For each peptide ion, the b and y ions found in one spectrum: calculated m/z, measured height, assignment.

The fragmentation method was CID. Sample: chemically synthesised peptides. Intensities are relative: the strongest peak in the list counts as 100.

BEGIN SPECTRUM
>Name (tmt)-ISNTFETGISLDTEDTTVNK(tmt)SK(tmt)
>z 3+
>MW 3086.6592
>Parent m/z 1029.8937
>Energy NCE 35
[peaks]
343.254|7 "b1"
376.276|20 "y1"
410.786|5 "y3++"
430.286|5 "b2"
463.308|15 "y2"
467.808|11 "y4++"
517.342|9 "y5++"
544.329|11 "b3"
567.866|7 "y6++"
618.390|100 "y7++"
645.377|15 "b4"
675.903|16 "y8++"
740.425|7 "y9++"
790.948|56 "y10++"
792.445|22 "b5"
820.566|11 "y3"
848.462|15 "y11++"
905.004|9 "y12++"
921.488|36 "b6"
934.609|36 "y4"
948.520|47 "y13++"
1005.062|15 "y14++"
1022.536|4 "b7"
1033.677|9 "y5"
1079.557|25 "b8"
1084.097|36 "y16++"
1134.725|11 "y6"
1148.618|20 "y17++"
1192.641|36 "b9"
1222.152|18 "y18++"
1235.772|18 "y7"
1272.676|16 "y19++"
1279.673|13 "b10"
1313.187|9 "b20++"
1329.697|9 "y20++"
1350.799|13 "y8"
1356.703|18 "b21++"
1373.213|58 "y21++"
1392.757|7 "b11"
1479.842|7 "y9"
1507.784|36 "b12"
1580.890|13 "y10"
1608.832|2 "b13"
1695.917|7 "y11"
1737.874|5 "b14"
1852.901|22 "b15"
1896.033|5 "y13"
END SPECTRUM

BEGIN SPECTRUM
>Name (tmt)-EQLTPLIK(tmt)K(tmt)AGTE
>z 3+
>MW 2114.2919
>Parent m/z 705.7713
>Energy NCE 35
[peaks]
359.213|22 "b1"
487.271|25 "b2"
546.345|8 "y6++"
600.355|39 "b3"
602.887|22 "y7++"
659.429|6 "y8++"
691.445|100 "b8++"
707.955|3 "y9++"
734.425|22 "y5"
758.479|39 "y10++"
815.021|19 "y11++"
870.074|25 "b9++"
879.050|50 "y12++"
905.592|17 "b10++"
911.540|14 "b6"
934.103|14 "b11++"
984.627|3 "b12++"
1024.624|8 "b7"
1091.682|17 "y6"
1204.767|8 "y7"
1414.903|11 "y9"
1515.951|3 "y10"
END SPECTRUM

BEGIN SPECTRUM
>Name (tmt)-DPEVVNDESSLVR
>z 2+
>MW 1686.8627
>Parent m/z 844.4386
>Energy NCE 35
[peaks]
274.187|2 "y2"
345.197|74 "b1"
387.271|2 "y3"
442.250|2 "b2"
474.303|2 "y4"
561.336|20 "y5"
571.292|23 "b3"
670.361|23 "b4"
672.344|16 "y12++"
690.378|55 "y6"
769.429|21 "b5"
805.405|6 "y7"
883.472|7 "b6"
919.448|14 "y8"
998.499|50 "b7"
1018.516|19 "y9"
1117.585|16 "y10"
1127.542|13 "b8"
1214.574|2 "b9"
1246.627|2 "y11"
1301.606|3 "b10"
1343.680|100 "y12"
1414.690|4 "b11"
1513.758|11 "b12"
END SPECTRUM

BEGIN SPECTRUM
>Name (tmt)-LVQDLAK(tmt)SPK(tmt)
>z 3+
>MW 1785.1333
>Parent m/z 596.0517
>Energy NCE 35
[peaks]
343.254|10 "b1"
376.276|5 "y1"
442.323|7 "b2"
459.313|12 "y4++"
473.328|13 "y2"
494.831|4 "y5++"
551.373|100 "y6++"
560.361|11 "y3"
570.381|4 "b3"
608.887|6 "y7++"
613.897|20 "b7++"
657.413|15 "b8++"
672.916|12 "y8++"
685.408|47 "b4"
705.940|1 "b9++"
722.450|30 "y9++"
798.492|5 "b5"
869.529|3 "b6"
917.618|1 "y4"
988.656|2 "y5"
1101.740|1 "y6"
END SPECTRUM

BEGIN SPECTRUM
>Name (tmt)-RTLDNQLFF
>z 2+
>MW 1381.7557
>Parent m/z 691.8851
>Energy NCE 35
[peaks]
313.155|8 "y2"
358.219|17 "b4++"
386.271|2 "b1"
415.240|6 "b5++"
426.239|1 "y3"
479.269|57 "b6++"
487.319|2 "b2"
535.811|100 "b7++"
600.403|8 "b3"
609.346|79 "b8++"
668.340|5 "y5"
715.430|43 "b4"
829.473|4 "b5"
957.531|10 "b6"
1070.616|21 "b7"
1217.684|2 "b8"
END SPECTRUM

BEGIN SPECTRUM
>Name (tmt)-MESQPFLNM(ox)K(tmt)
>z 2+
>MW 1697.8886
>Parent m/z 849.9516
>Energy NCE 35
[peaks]
361.211|11 "b1"
376.276|22 "y1"
490.253|44 "b2"
577.285|33 "b3"
637.354|11 "y3"
705.344|100 "b4"
750.438|11 "y4"
949.465|11 "b6"
994.559|89 "y6"
1062.549|22 "b7"
1176.592|22 "b8"
1209.650|22 "y8"
END SPECTRUM

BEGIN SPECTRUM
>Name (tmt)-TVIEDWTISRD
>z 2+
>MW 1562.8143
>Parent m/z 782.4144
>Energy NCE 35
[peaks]
290.146|3 "y2"
331.218|66 "b1"
377.178|11 "y3"
430.286|91 "b2"
490.262|11 "y4"
543.370|66 "b3"
591.310|17 "y5"
617.309|9 "y10++"
672.413|97 "b4"
715.896|31 "b10++"
777.389|89 "y6"
787.440|100 "b5"
892.416|40 "y7"
973.519|17 "b6"
1021.458|26 "y8"
1074.567|20 "b7"
1134.543|23 "y9"
1187.651|6 "b8"
1233.611|17 "y10"
1274.683|6 "b9"
END SPECTRUM

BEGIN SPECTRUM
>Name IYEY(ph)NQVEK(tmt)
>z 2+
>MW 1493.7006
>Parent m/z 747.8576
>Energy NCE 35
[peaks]
277.155|6 "b2"
376.276|49 "y1"
406.197|3 "b3"
505.318|100 "y2"
545.263|4 "y6++"
604.387|53 "y3"
609.784|23 "y7++"
649.227|21 "b4"
691.316|20 "y8++"
732.445|23 "y4"
763.270|9 "b5"
846.488|26 "y5"
891.328|19 "b6"
990.397|28 "b7"
1089.518|16 "y6"
1119.439|17 "b8"
1218.561|6 "y7"
END SPECTRUM

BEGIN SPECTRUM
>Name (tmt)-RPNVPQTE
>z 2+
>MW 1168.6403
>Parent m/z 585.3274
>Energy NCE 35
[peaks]
249.108|17 "y2"
348.721|10 "b4++"
377.167|3 "y3"
386.271|28 "b1"
397.248|17 "b5++"
461.277|100 "b6++"
474.219|82 "y4"
483.324|3 "b2"
511.801|100 "b7++"
573.288|15 "y5"
597.367|22 "b3"
696.435|88 "b4"
784.384|16 "y7"
793.488|2 "b5"
921.547|30 "b6"
1022.594|3 "b7"
END SPECTRUM

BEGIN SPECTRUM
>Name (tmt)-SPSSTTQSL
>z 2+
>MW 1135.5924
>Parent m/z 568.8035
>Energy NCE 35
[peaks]
219.134|41 "y2"
317.202|19 "b1"
347.193|15 "y3"
448.240|15 "y4"
501.287|11 "b3"
549.288|15 "y5"
588.319|11 "b4"
636.320|4 "y6"
689.367|26 "b5"
790.414|33 "b6"
820.405|19 "y8"
918.473|100 "b7"
1005.505|4 "b8"
END SPECTRUM

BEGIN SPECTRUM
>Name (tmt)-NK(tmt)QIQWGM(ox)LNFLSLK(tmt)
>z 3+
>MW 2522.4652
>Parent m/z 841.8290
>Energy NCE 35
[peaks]
376.276|40 "y1"
415.268|10 "b3++"
471.810|15 "b4++"
489.360|20 "y2"
535.840|30 "b5++"
576.392|60 "y3"
605.857|5 "y8++"
628.879|20 "b6++"
657.390|30 "b7++"
689.476|45 "y4"
701.471|10 "b2"
727.407|5 "y10++"
730.908|25 "b8++"
787.450|70 "b9++"
791.437|100 "y11++"
829.530|10 "b3"
918.006|30 "b11++"
942.614|20 "b4"
950.587|40 "y6"
974.548|45 "b12++"
1018.064|65 "b13++"
1063.671|15 "y7"
1070.672|20 "b5"
1074.606|10 "b14++"
1256.752|5 "b6"
1267.728|10 "y9"
1453.807|10 "y10"
END SPECTRUM

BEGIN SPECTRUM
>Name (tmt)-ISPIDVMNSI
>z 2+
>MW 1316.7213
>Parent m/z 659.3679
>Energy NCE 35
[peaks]
219.134|6 "y2"
333.177|16 "y3"
343.254|26 "b1"
430.286|13 "b2"
464.217|39 "y4"
527.339|6 "b3"
563.286|16 "y5"
640.423|26 "b4"
678.313|10 "y6"
755.450|16 "b5"
854.518|100 "b6"
888.450|6 "y8"
975.482|32 "y9"
985.559|45 "b7"
1099.602|19 "b8"
END SPECTRUM

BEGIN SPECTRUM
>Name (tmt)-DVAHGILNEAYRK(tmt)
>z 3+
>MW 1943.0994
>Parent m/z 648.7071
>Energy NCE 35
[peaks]
188.642|1 "y1++"
266.692|1 "y2++"
326.684|9 "b4++"
345.197|28 "b1"
355.195|36 "b5++"
376.276|33 "y1"
383.742|44 "y4++"
411.737|19 "b6++"
444.266|17 "b2"
448.264|5 "y5++"
468.279|9 "b7++"
505.285|9 "y6++"
515.303|38 "b3"
525.301|15 "b8++"
532.377|6 "y2"
561.827|10 "y7++"
589.822|26 "b9++"
618.369|22 "y8++"
625.341|26 "b10++"
652.362|2 "b4"
695.440|4 "y3"
706.872|6 "b11++"
709.383|7 "b5"
715.409|36 "y10++"
750.928|40 "y11++"
766.477|5 "y4"
784.923|23 "b12++"
800.462|61 "y12++"
822.467|10 "b6"
895.520|100 "y5"
935.551|4 "b7"
1009.563|6 "y6"
1049.594|4 "b8"
1122.647|6 "y7"
1178.637|10 "b9"
1292.752|3 "y9"
1429.811|1 "y10"
END SPECTRUM

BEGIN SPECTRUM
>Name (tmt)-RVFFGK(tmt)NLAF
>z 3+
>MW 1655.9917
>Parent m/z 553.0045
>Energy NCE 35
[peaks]
166.086|14 "y1"
193.639|10 "b1++"
237.123|10 "y2"
316.708|5 "b3++"
386.271|14 "b1"
390.242|5 "b4++"
418.753|5 "b5++"
597.382|19 "b6++"
632.408|29 "b3"
654.403|100 "b7++"
710.945|90 "b8++"
746.464|62 "b9++"
878.530|10 "y6"
END SPECTRUM